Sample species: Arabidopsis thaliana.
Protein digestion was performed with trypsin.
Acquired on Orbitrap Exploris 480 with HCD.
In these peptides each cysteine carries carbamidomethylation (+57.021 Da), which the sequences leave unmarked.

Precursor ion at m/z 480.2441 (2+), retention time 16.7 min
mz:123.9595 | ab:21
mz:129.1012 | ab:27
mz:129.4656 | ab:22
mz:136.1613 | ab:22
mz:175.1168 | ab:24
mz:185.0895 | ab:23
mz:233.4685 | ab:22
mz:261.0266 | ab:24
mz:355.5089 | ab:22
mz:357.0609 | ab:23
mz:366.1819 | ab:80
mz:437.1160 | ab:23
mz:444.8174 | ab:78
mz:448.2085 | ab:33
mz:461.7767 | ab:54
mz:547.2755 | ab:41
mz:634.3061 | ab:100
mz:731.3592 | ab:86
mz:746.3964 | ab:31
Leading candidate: IDPSVESGR - confident
Modifications: none
Theoretical neutral mass: 958.4720 Da
Error: +1.7 ppm
Explained intensity: 51%
Stretches of unproven order: I1-D2, E6-G8
Annotated peaks: 175.1168 = y1; 185.0895 = PS internal; 366.1819 = y7 2+; 448.2085 = y4; 547.2755 = y5; 634.3061 = y6; 731.3592 = y7